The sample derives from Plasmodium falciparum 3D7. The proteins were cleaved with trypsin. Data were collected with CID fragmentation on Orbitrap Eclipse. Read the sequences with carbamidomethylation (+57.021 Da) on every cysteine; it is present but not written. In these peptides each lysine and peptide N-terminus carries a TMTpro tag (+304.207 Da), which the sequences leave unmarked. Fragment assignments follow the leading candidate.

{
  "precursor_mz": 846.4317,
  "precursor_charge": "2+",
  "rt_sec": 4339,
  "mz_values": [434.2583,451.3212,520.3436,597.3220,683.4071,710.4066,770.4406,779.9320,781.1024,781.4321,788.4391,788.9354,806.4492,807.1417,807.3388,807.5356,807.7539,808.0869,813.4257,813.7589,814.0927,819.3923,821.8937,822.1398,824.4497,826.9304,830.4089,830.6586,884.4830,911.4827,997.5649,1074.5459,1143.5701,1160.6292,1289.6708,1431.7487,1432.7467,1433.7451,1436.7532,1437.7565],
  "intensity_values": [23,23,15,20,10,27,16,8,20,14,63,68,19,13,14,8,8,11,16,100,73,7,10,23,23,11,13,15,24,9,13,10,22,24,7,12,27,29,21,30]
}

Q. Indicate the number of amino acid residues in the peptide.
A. A total of 8 residues.

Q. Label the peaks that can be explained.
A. y1 (451.3212) | b1 (434.2583) | b2 (597.3220) | b3 (710.4066) | b4 (824.4497) | b5 (911.4827) | b6 (1074.5459) | y2-98 (520.3436) | y3-98 (683.4071) | y4-98 (770.4406) | y5-98 (884.4830) | y6-98 (997.5649) | y7-98 (1160.6292) | b7-98 (1143.5701)

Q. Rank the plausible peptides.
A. EYLNSYS(ph)K
Conf.: 99%

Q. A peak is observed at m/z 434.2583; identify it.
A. Assignment for m/z 434.2583: b1, i.e. the first residue (E), charge 1+.

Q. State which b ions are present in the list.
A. b1, b2, b3, b4, b5 and b6.

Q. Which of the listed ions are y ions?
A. y1.